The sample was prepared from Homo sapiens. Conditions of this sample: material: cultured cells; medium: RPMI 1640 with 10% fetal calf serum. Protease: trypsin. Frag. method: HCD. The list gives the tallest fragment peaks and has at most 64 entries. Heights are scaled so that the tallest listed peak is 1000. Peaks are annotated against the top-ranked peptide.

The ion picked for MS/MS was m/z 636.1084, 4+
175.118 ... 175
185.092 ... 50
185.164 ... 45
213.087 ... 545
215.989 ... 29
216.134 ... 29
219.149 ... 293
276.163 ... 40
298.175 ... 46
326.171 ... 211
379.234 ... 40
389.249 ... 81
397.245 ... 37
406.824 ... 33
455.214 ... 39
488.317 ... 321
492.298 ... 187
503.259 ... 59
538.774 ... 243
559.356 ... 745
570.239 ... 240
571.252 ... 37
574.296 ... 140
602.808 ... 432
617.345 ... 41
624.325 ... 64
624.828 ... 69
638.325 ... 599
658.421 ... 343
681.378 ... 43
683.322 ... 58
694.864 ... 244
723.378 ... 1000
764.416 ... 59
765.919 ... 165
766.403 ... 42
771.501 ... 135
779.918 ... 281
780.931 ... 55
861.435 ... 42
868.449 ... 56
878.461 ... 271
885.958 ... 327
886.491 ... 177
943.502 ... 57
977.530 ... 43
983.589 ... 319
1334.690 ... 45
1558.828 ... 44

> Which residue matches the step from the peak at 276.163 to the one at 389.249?
Measured gap 113.086 versus residue mass 113.084: a match to leucine or isoleucine (L/I).

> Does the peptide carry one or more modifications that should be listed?
Yes, it has acetylation on the N-terminus.

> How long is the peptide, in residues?
Length: 24 residues.

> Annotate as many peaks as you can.
175.118 is y1 | 185.092 is int PD-CO | 213.087 is int PD | 276.163 is y2 | 326.171 is b5-H2O^2 | 389.249 is y3 | 488.317 is y4 | 492.298 is y9^2 | 503.259 is b8^2 | 538.774 is b9^2 | 559.356 is y5 | 574.296 is b10^2 | 602.808 is b11^2 | 638.325 is b12^2 | 658.421 is y6 | 694.864 is b13^2 | 723.378 is b14^2 | 771.501 is y7 | 779.918 is b15^2 | 868.449 is b7 | 885.958 is b17^2 | 983.589 is y9 | 1558.828 is b15

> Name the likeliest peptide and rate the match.
- [Acetyl]-RDELLAQHAAGALGLPDLVAVLTR, probability 99%

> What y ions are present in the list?
y1, y2, y3, y4, y5, y6, y7 and y9.

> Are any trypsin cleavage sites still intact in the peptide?
missed=1; after R1.

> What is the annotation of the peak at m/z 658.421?
m/z: 658.421 | Ion: y6 | Description: the last 6 residues (VAVLTR), charge 1+

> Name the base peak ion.
m/z: 723.378 | Ion: b14^2 | Description: the first 14 residues (RDELLAQHAAGALG), charge 2+